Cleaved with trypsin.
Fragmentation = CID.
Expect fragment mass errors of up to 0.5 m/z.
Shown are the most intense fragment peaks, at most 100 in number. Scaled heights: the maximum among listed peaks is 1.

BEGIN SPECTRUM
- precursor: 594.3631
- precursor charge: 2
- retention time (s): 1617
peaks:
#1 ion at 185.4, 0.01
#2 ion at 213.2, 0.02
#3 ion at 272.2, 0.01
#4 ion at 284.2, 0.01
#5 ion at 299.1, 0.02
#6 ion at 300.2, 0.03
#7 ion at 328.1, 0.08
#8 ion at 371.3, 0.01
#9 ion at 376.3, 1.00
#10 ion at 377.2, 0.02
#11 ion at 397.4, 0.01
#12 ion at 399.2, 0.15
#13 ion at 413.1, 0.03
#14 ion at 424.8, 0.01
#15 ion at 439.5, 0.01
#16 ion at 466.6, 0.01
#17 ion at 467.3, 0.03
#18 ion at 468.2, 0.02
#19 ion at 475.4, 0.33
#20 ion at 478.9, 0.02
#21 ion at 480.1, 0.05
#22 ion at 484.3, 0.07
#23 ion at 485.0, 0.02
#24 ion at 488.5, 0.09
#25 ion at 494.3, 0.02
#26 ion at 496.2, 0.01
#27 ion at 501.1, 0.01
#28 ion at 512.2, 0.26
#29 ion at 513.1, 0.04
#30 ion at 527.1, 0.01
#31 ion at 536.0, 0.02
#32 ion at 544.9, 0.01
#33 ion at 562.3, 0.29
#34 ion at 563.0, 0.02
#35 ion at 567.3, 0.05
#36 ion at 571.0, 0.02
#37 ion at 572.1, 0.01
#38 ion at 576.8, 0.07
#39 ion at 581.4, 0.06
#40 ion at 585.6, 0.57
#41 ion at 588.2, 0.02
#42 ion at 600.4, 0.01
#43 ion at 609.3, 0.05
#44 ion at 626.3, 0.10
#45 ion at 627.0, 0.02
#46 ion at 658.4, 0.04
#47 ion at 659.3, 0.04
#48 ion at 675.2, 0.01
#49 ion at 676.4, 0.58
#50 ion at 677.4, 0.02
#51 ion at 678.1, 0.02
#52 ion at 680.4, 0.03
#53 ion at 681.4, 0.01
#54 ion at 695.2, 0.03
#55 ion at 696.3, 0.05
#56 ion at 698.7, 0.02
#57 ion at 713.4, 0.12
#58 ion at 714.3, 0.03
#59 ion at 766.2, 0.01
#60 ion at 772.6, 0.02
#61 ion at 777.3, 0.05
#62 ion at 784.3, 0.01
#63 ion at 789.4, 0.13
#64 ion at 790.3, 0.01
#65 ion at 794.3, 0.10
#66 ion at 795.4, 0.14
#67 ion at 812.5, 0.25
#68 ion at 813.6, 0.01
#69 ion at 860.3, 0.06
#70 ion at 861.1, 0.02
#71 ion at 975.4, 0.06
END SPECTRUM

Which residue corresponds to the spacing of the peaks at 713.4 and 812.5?
The step is 99.1; valine (V) has residue mass 99.1 and matches it.

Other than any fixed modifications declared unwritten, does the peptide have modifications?
Yes, this peptide carries a TMT 6/10/11-plex tag on K9.

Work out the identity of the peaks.
y1: 376.3
y2: 475.4
y3: 562.3
y4: 676.4
y5: 789.4
y7++: 488.5
b3: 328.1
b4: 399.2
b5: 512.2
b6: 626.3
b7: 713.4
b8: 812.5
y4-H2O: 658.4
y5-NH3: 772.6
b5-H2O: 494.3
b6-NH3: 609.3
b7-NH3: 696.3
b8-H2O: 794.3
b8-NH3: 795.4
a3: 300.2
a5: 484.3
p-H2O++: 585.6
y1 iso1: 377.2
b5 iso1: 513.1
y4 iso1: 677.4
b7 iso1: 714.3
y5 iso1: 790.3
b8 iso1: 813.6

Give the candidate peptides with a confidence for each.
VLDALNSVK(+229.16) - 0.99

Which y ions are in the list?
y1, y2, y3, y4, y5 and y7.

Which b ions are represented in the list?
b3, b4, b5, b6, b7 and b8.

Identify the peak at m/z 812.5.
For m/z 812.5, the assignment is b8: the first 8 residues (VLDALNSV), charge 1+.